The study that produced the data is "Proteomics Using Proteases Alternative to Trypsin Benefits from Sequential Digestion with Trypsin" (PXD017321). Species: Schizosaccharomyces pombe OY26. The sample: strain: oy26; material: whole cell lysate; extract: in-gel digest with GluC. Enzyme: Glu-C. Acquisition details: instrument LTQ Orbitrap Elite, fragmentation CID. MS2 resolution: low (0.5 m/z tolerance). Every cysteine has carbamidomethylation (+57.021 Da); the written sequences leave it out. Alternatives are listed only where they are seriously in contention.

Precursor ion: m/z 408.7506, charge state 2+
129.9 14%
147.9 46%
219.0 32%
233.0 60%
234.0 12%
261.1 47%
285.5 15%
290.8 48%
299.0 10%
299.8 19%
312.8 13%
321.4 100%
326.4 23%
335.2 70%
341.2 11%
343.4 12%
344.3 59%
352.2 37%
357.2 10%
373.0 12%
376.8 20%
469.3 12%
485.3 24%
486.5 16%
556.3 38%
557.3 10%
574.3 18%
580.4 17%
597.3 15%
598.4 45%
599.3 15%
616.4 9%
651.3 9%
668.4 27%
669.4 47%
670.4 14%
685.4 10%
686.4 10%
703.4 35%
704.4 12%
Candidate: ISRKLAE
Probability: 0.99
Modified residues: none | Elemental formula: C35H65N11O11 | Calculated mass: 815.4865 Da | Matched intensity: 41% | Cleavages seen: 6 of 6 | Precursor neutral mass: 815.487 Da | Order taken from the database: none
Ion assignments: 335.2 [b6^2], 669.4 [b6], 147.9 [y1], 598.4 [b5], 352.2 [y6^2], 703.4 [y6], 219.0 [y2], 485.3 [b4], 299.8 [b5^2 or y5-18^2], 580.4 [b5-18], 670.4 [b6 M+1], 704.4 [y6 M+1], 685.4 [y6-18], 357.2 [b3], 651.3 [b6-18], 616.4 [y5]